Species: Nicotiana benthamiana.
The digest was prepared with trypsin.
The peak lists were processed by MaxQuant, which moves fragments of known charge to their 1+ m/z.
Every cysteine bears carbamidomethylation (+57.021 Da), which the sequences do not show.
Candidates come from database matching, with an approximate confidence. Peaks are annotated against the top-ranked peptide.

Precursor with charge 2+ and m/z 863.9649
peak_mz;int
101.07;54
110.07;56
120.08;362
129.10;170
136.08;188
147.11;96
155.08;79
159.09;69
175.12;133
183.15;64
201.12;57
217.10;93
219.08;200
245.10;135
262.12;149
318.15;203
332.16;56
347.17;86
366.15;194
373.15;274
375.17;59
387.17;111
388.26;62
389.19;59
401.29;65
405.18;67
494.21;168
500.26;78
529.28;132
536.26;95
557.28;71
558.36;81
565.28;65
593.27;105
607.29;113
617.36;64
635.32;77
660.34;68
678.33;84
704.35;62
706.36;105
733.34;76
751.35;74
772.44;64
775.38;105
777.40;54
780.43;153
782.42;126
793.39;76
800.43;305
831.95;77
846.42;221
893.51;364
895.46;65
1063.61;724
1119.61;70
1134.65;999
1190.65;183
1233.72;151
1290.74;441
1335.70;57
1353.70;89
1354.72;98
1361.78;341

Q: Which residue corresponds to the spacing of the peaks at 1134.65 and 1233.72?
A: The gap is 99.07, which matches valine (V), residue mass 99.07.

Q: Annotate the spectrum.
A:
mz,ion
120.08,immonium F
136.08,immonium Y
175.12,y1
219.08,internal AM[Oxidation]
366.15,b3
375.17,internal M[Oxidation]AGV
401.29,y3
494.21,b5
529.28,b6-CH4SO
565.28,a6
593.27,b6
617.36,y5
780.43,y6
893.51,y7
1063.61,y9
1134.65,y10
1233.72,y11
1290.74,y12
1361.78,y13

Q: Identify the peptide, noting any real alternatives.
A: {"FAM[Oxidation]AGVAGILYTDLLR": 0.99}

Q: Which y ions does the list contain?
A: y1, y3, y5, y6, y7, y9, y10, y11, y12 and y13.

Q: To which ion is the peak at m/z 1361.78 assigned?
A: mz=1361.78; ion=y13; description=the last 13 residues (AGVAGILYTDLLR), charge 1+

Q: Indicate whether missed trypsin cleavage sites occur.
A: No.

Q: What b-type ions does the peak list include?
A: b3, b5 and b6.